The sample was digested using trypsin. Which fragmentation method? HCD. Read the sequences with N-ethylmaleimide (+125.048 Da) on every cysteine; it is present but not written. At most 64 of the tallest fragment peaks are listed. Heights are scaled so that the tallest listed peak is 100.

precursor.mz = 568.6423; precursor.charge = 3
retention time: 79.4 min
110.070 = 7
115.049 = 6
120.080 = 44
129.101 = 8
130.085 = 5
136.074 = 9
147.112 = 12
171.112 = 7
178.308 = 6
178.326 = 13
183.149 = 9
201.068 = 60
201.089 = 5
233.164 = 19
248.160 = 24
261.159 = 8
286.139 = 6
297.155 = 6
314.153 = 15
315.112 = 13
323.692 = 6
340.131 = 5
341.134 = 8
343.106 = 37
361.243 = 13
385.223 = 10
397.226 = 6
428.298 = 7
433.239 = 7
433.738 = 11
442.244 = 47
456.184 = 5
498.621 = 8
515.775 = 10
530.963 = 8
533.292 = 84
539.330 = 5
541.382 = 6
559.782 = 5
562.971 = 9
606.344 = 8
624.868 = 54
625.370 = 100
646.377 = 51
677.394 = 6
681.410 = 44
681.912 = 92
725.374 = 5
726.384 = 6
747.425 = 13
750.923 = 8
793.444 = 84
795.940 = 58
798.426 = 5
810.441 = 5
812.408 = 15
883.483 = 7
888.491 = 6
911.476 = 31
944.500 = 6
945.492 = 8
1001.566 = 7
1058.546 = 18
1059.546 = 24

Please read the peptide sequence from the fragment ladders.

The precursor ion at m/z 568.6423 carries charge 3+, so its neutral mass is 1702.905 Da.

In the y series, reading runs from the C-terminus and begins at water plus a proton (19.018):
y1 147.112: +128.094 = K
y2 248.160: +101.048 = T
y3 361.243: +113.083 = L/I
y5 533.292: +172.049 = possibly D + G
y6 646.377: +113.085 = L/I
y7 793.444: +147.067 = F
Gap from the last y ion to MH+: 910.47 = an unassigned stretch

b series, reading in from the N-terminus, initial value a proton (1.007):
b? 115.049: +114.042 = tentatively N, or G + G
b? 343.106: +228.057 = C(+125.05)
b? 725.374: +382.268 = an unassigned stretch
b? 812.408: +87.034 = S
b? 911.476: +99.068 = V
b? 1058.546: +147.070 = F

These steps get as far as [114.042 Da]C[382.268 Da]SVFL[172.049 Da]LTK, leaving the gaps open. Any L could be I.

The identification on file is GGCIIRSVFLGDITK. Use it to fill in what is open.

114.042 = GG (calculated 114.043)
382.268 = IIR (calculated 382.269)
172.049 = GD (calculated 172.048)
Its calculated mass is 1702.908 Da, and the precursor gives 1702.905.

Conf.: confident, 99%
Labelled peaks:
| m/z | ion |
|---|---|
| 115.049 | b2 |
| 120.080 | imm. F |
| 129.101 | y1-H2O |
| 130.085 | y1-NH3 |
| 147.112 | y1 |
| 171.112 | internal LG |
| 233.164 | internal FL-CO |
| 248.160 | y2 |
| 261.159 | internal FL |
| 286.139 | internal LGD |
| 315.112 | a3 |
| 323.692 | y6++ |
| 343.106 | b3 |
| 361.243 | y3 |
| 397.226 | y7++ |
| 533.292 | y5 |
| 562.971 | precursor-NH3+++ |
| 624.868 | y11++ |
| 646.377 | y6 |
| 681.410 | y12++ |
| 725.374 | b6 |
| 793.444 | y7 |
| 812.408 | b7 |
| 883.483 | a8 |
| 911.476 | b8 |
| 1058.546 | b9 |